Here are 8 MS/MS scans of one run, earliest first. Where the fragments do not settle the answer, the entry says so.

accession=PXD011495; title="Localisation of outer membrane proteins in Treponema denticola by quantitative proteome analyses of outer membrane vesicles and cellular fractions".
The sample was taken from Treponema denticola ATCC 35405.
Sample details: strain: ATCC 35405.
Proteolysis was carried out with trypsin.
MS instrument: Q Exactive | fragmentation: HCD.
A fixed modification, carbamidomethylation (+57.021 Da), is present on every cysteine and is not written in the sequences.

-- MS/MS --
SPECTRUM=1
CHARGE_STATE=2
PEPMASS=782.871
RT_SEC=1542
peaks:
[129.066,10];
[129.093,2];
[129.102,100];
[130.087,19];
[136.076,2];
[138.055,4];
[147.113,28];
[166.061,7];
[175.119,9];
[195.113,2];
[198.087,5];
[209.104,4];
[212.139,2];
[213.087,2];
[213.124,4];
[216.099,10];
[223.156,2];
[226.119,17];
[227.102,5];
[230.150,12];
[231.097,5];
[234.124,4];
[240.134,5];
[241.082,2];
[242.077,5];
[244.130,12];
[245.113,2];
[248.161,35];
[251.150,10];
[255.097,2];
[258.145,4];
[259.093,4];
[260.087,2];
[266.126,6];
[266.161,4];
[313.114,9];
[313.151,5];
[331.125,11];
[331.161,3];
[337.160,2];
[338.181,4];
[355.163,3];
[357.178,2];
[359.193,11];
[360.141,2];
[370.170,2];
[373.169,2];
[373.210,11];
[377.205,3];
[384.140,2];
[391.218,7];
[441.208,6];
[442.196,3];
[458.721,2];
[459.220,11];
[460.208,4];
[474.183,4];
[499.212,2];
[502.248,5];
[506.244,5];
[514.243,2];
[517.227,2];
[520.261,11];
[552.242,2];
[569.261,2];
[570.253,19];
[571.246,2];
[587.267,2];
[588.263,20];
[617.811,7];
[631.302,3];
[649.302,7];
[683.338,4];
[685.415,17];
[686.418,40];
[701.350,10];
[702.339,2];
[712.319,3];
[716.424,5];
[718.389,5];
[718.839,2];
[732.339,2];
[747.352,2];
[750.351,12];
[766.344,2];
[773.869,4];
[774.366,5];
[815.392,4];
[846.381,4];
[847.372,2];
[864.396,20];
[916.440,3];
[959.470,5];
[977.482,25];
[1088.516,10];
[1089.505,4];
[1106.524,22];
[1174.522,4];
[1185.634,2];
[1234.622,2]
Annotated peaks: b2 (129.066), y1-H2O (129.102), y1-NH3 (130.087), y1 (147.113), b3-H2O (198.087), int TE-H2O (213.087), b3 (216.099), int E[+14.0157]T-H2O (227.102), y2-H2O (230.150), int TE (231.097), int KE-H2O (240.134), int EE-H2O (241.082), int GSD-H2O (242.077), int DK (244.130), int E[+14.0157]T (245.113), y2 (248.161), int KE (258.145), int EE (259.093), int GSD (260.087), b4-H2O (313.114), int SDK-H2O (313.151), b4 (331.125), int SDK (331.161), int DKE-H2O (355.163), int ELN (357.178), int TEE (360.141), int DKE (373.169), y3-H2O (373.210), y3 (391.218), b5-H2O (441.208), b5-NH3 (442.196), b9++ (458.721), b5 (459.220), int NTEE (474.183), y4-H2O (502.248), b10-H2O++ (514.243), y4 (520.261), b6-H2O (570.253), b6 (588.263), y10++ (617.811), y5 (649.302), b7-H2O (683.338), b7 (701.350), y12++ (718.839), y6-H2O (732.339), y13++ (747.352), y6 (750.351), parent-H2O++ (773.869), parent-H2O++ isotope (774.366), b8 (815.392), y7-H2O (846.381), y7-NH3 (847.372), y7 (864.396), b9 (916.440), y8-H2O (959.470), y8 (977.482), y9-H2O (1088.516), y9-NH3 (1089.505), y9 (1106.524), b11 (1174.522), y10 (1234.622)
First choice: AGSDKELNTEEE[+14.0157]TK, probability 0.85
Chemical formula: C63H105N17O29 | Matched intensity: 73% | Taxon: Treponema denticola

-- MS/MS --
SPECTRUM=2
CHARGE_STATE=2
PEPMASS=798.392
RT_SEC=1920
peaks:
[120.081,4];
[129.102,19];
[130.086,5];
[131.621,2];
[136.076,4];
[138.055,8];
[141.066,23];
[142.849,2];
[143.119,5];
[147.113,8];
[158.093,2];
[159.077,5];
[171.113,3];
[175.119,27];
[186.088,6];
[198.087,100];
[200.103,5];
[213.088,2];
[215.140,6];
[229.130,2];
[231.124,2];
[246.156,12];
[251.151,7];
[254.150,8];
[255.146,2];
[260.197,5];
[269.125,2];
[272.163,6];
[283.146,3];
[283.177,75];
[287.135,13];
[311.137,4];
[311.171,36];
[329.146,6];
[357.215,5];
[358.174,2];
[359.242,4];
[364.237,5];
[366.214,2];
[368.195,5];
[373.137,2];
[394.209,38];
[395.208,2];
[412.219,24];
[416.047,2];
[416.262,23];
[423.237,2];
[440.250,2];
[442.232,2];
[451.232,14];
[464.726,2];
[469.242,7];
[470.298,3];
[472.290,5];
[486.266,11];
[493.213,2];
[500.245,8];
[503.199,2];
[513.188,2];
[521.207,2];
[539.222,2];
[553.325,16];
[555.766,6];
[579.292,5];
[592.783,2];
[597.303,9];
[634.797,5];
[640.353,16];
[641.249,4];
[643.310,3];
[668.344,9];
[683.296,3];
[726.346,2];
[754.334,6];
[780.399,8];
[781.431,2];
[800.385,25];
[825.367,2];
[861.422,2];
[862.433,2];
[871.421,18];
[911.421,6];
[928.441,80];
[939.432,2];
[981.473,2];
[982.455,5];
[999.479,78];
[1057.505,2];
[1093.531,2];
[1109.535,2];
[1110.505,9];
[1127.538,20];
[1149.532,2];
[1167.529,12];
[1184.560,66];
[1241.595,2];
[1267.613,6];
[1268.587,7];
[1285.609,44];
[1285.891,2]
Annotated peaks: b2 (141.066), int GL-CO (143.119), y1-NH3 (158.093), int TG (159.077), int GL (171.113), y1 (175.119), int GQ (186.088), b3 (198.087), int QA (200.103), int LT (215.140), y2-NH3 (229.130), y2 (246.156), int GLT-H2O (254.150), int TGQ-H2O (269.125), int GLT (272.163), a4 (283.177), int TGQ (287.135), b4 (311.171), int TGQA (358.174), y3 (359.242), b5-H2O (394.209), b5 (412.219), y4 (416.262), b6-H2O (451.232), y9++ (464.726), b6 (469.242), y10++ (500.245), y5 (553.325), b7-H2O (579.292), y12++ (592.783), b7 (597.303), y13-NH3++ (634.797), y6 (640.353), y13++ (643.310), y7 (800.385), y8 (871.421), y9-NH3 (911.421), y9 (928.441), y10-H2O (981.473), y10-NH3 (982.455), y10 (999.479), y11-H2O (1109.535), y11-NH3 (1110.505), y11 (1127.538), y12-NH3 (1167.529), y12 (1184.560), y13-NH3 (1268.587), y13 (1285.609)
First choice: [+26.0157]-GGGLTGQAGACSHGIAR, probability 0.90
Matched intensity: 81% | Taxon: Treponema denticola

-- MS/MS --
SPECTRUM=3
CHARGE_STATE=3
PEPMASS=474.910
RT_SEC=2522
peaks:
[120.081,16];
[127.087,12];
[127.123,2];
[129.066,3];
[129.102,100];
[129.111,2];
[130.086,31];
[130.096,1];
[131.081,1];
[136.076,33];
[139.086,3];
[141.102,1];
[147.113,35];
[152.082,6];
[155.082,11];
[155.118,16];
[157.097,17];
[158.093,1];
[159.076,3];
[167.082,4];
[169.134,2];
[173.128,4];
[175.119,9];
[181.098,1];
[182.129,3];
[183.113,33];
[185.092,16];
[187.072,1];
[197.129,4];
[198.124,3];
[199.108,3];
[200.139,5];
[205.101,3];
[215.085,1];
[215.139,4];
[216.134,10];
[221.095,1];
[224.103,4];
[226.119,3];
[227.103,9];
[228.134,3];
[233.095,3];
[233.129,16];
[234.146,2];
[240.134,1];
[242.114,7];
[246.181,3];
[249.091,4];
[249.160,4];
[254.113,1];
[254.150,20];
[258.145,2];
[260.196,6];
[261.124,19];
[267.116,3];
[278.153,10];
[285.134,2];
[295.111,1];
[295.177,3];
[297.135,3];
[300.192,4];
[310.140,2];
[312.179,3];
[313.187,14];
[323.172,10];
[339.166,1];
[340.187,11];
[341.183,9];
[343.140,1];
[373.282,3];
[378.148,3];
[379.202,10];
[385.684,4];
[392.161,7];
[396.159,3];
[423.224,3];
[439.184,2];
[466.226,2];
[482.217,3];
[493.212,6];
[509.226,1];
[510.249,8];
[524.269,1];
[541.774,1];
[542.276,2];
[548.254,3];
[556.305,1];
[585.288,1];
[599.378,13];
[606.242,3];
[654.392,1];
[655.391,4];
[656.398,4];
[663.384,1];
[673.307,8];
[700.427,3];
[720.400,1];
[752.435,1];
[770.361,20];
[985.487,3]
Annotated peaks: y1-H2O (129.102), y1-NH3 (130.086), immonium Y (136.076), y1 (147.113), a2 (155.118), y3-H2O++ (181.098), b2 (183.113), b3 (254.150), y2-NH3 (261.124), y2 (278.153), a4 (313.187), b4-H2O (323.172), b4 (341.183), int YMT-H2O (378.148), y3 (379.202), y6++ (385.684), int YMT (396.159), y4-NH3 (493.212), y9++ (541.774), y10++ (585.288), y5 (673.307), y6 (770.361), y8 (985.487)
First choice: [+26.0157]-VGASPSKPYMTMK, probability 0.85
Matched intensity: 54% | Taxon: Treponema denticola

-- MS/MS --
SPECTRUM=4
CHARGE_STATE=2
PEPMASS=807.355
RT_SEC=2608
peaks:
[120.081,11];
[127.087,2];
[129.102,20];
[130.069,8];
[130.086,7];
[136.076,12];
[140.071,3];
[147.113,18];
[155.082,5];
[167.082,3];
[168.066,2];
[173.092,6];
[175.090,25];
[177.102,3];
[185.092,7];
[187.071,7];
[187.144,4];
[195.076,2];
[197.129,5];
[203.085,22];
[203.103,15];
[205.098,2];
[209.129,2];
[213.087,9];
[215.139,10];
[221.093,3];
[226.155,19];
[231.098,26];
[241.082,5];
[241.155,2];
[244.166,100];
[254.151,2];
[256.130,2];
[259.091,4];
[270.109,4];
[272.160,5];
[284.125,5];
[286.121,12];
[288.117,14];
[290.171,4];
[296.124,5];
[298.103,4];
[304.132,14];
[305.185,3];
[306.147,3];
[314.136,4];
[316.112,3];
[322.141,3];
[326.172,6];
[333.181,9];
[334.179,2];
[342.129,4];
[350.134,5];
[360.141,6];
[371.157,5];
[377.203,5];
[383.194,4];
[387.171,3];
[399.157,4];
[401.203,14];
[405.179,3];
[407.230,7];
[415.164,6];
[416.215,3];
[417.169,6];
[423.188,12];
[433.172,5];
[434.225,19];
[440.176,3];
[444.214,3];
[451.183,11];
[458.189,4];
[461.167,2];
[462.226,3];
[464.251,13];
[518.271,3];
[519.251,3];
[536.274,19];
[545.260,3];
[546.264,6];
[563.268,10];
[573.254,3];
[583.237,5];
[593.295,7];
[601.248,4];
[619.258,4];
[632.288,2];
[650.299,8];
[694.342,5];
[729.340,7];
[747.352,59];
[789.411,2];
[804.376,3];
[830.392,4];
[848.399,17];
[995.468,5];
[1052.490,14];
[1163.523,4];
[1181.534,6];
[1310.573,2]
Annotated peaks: immonium F (120.081), y1-H2O (129.102), y1-NH3 (130.086), y1 (147.113), a2 (175.090), b2 (203.085), int GSE[+14.0157]-H2O (270.109), y2-H2O (272.160), b3-H2O (286.121), int GSE[+14.0157] (288.117), y2 (290.171), int PSE-H2O (296.124), int EEG-H2O (298.103), b3 (304.132), int GFT (306.147), int PSE (314.136), int EEG (316.112), int TEE-H2O (342.129), int TEE (360.141), int PSEG (371.157), y3 (377.203), a4 (405.179), b4-H2O (415.164), y4-H2O (416.215), b4 (433.172), y4 (434.225), int PSEGS (458.189), y5-H2O (545.260), y5 (563.268), int PSEGSE[+14.0157] (601.248), y6-H2O (632.288), y6 (650.299), y7-H2O (729.340), y7 (747.352), y8-H2O (830.392), y8 (848.399), y9 (995.468), y10 (1052.490), y11-H2O (1163.523), y11 (1181.534), y12 (1310.573)
First choice: MATEEGFTPSEGSE[+14.0157]K, probability 0.90
Chemical formula: C67H104N16O28S | Matched intensity: 46% | Taxon: Treponema denticola

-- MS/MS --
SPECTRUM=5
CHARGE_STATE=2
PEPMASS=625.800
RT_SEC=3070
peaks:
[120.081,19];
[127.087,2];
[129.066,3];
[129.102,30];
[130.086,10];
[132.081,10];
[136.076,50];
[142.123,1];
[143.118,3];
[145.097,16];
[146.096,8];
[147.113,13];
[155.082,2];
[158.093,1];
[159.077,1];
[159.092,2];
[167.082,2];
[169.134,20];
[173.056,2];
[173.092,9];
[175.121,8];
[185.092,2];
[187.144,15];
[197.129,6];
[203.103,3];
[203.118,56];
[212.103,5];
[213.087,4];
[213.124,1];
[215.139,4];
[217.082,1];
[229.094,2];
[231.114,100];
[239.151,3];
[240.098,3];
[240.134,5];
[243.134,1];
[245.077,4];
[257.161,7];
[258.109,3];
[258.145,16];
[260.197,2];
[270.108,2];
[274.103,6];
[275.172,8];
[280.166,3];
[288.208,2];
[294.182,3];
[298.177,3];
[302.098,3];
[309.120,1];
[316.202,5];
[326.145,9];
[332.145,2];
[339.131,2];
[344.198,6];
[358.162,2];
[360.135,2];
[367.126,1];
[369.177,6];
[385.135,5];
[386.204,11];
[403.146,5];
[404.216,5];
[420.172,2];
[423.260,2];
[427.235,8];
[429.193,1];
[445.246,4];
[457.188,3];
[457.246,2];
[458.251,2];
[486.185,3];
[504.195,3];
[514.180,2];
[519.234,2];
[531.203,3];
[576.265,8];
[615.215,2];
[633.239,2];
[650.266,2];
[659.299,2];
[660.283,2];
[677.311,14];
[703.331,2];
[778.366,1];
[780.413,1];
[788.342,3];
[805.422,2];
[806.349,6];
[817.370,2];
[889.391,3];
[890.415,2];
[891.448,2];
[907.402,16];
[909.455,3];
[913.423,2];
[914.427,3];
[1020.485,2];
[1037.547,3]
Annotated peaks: immonium F (120.081), y1-H2O (129.102), y1-NH3 (130.086), a1 (146.096), y1 (147.113), int TG (159.077), int GD (173.056), int IT-CO (187.144), int IT-H2O (197.129), a2 (203.118), int IT (215.139), int DE-CO (217.082), b2 (231.114), int EQ-H2O (240.098), int DE (245.077), y2-H2O (257.161), int EQ (258.109), y2-NH3 (258.145), int TGD (274.103), y2 (275.172), int GDE (302.098), a3 (316.202), int TET (332.145), b3 (344.198), y3-H2O (386.204), int ETGD (403.146), y3 (404.216), b4-H2O (427.235), b4 (445.246), y5 (576.265), y6-H2O (659.299), y6-NH3 (660.283), y6 (677.311), y7-H2O (788.342), y7 (806.349), y8-H2O (889.391), y8 (907.402), y9 (1020.485)
First choice: [+26.0157]-FGITETGDEQK, probability 0.85
Matched intensity: 62% | Taxon: Treponema denticola

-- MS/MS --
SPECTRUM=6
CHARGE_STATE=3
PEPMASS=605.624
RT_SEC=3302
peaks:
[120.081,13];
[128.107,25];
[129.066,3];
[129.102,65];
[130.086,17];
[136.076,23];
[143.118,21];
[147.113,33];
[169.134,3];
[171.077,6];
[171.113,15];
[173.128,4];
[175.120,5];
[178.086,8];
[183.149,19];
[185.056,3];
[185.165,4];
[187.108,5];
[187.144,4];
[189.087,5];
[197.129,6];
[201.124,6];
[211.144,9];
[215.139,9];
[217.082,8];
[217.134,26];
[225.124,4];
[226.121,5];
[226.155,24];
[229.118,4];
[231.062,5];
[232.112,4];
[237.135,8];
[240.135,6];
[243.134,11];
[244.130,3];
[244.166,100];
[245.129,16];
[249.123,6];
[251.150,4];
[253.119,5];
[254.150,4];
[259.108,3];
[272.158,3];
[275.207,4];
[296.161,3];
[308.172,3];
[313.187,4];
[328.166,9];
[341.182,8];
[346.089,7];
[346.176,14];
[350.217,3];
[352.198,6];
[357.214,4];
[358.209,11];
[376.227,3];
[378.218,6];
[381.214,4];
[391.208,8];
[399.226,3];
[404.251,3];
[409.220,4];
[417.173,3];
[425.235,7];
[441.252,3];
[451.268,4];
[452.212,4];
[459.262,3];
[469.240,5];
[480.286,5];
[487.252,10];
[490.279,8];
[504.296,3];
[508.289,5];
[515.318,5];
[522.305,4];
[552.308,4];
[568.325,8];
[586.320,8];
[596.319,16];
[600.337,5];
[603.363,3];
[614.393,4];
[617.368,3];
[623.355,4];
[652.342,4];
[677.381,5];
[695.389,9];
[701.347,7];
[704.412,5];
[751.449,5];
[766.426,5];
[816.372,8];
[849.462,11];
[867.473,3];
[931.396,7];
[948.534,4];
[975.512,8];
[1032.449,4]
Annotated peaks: a1 (128.107), y1-H2O (129.102), y1-NH3 (130.086), y1 (147.113), y2-H2O (226.155), a2 (243.134), y4++ (244.130), y2 (244.166), b2-H2O (253.119), int GIT-H2O (254.150), int GIT (272.158), y3-NH3 (341.182), int DDD (346.089), y3 (358.209), b3-H2O (381.214), b3 (399.226), y4-H2O (469.240), b4-H2O (480.286), y4 (487.252), y5 (586.320), y6 (701.347), y7 (816.372), y8 (931.396), y9 (1032.449)
First choice: [+42.0106]-IDKVDGITDDDVENPK, probability 0.65 / IDK[+42.0106]VDGITDDDVENPK, probability 0.20
Localization is not certain.

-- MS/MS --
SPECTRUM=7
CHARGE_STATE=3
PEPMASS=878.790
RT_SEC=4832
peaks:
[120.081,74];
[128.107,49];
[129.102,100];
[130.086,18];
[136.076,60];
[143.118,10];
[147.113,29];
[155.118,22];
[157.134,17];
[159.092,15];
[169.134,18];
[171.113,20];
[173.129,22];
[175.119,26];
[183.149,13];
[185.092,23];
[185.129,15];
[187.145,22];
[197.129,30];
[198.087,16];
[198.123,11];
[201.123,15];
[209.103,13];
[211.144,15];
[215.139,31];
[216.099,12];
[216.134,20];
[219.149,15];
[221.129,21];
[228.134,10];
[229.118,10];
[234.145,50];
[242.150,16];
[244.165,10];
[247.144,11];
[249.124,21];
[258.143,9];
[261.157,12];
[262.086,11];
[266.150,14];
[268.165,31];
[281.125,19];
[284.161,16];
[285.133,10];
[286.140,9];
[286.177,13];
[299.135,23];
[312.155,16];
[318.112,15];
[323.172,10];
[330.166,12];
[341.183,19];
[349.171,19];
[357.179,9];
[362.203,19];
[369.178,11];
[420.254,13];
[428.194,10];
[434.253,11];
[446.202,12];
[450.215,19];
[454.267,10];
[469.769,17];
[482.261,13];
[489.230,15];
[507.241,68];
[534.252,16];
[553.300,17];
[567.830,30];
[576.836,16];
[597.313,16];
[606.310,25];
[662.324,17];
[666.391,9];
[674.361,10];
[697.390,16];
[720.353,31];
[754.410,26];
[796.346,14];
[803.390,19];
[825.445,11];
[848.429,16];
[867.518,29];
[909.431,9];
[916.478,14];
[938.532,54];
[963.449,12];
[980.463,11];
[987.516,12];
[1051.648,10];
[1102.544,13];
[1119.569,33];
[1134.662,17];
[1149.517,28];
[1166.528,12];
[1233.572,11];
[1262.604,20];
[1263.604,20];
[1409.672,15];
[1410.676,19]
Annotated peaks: y1-H2O (129.102), y1-NH3 (130.086), a2 (143.118), y1 (147.113), b2 (171.113), y2-H2O (216.134), y2 (234.145), b5++ (242.150), b3 (258.143), int ALT-H2O (268.165), int DGL (286.140), int ALT (286.177), int PVD (312.155), int AMD (318.112), y3 (349.171), int DGLA (357.179), int PVDG (369.178), b9++ (434.253), y4 (450.215), b10++ (469.769), int PVDGL (482.261), y5-H2O (489.230), y5 (507.241), int PVDGLA (553.300), b12-H2O++ (567.830), b12++ (576.836), y6 (606.310), b7 (697.390), y7 (720.353), b8 (754.410), y8-CH4SO (803.390), y9-CH4SO (916.478), b10 (938.532), y9-NH3 (963.449), y10-CH4SO (987.516), y11-CH4SO (1102.544), b12-H2O (1134.662), y11-NH3 (1149.517), y11 (1166.528), y12-CH4SO (1233.572)
First choice: LGSKPVDGLALTLAMDALM[+15.9949]NVGTDSK selected as M+1, probability 0.98
Chemical formula: C112H193N29O39S2 | Matched intensity: 45% | Taxon: Treponema denticola

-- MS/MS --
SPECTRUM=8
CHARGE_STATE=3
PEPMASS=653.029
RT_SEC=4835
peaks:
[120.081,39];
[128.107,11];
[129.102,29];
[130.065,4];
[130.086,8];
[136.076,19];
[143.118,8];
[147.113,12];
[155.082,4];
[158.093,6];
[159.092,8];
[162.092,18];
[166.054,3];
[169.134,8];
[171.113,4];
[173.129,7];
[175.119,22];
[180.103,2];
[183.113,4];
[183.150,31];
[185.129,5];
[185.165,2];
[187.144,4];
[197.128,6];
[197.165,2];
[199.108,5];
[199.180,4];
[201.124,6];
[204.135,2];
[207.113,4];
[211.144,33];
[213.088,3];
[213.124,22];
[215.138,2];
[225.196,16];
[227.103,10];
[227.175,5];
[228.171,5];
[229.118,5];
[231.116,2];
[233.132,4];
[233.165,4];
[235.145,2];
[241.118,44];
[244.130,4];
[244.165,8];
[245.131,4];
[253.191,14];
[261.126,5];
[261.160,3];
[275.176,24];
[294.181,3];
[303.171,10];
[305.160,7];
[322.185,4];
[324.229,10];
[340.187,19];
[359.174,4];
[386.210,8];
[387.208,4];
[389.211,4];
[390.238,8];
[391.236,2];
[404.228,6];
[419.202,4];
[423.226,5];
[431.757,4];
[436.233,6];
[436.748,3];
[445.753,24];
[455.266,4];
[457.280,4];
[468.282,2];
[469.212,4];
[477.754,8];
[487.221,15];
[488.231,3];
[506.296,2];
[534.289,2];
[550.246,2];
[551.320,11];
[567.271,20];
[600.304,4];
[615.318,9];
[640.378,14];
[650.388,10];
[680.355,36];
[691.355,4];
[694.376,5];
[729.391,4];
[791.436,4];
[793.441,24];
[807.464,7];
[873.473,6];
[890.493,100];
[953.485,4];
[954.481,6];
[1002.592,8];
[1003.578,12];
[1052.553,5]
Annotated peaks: immonium F (120.081), y1-NH3 (158.093), y1 (175.119), int IP-CO (183.150), int PE-CO (199.108), int LI-CO (199.180), int IP (211.144), a2 (213.124), int PE (227.103), int LI (227.175), int VK (228.171), int IM[+15.9949]-CO (233.132), b2 (241.118), int IM (245.131), int IM[+15.9949] (261.126), y2-NH3 (305.160), y2 (322.185), int IPL (324.229), b3 (340.187), int IMN (359.174), y3-NH3 (419.202), y3 (436.233), y7++ (445.753), int PLIM (455.266), b4 (468.282), b8++ (477.754), int PEIM[+15.9949] (487.221), b9++ (534.289), y4-NH3 (550.246), y4 (567.271), int PEIM[+15.9949]I (600.304), y5 (680.355), b6 (694.376), y6 (793.441), b7 (807.464), y7-NH3 (873.473), y7 (890.493), y8 (1003.578)
First choice: [+26.0157]-VDVKPEIM[+15.9949]IPLIMNFR, probability 0.90
Matched intensity: 58% | Taxon: Treponema denticola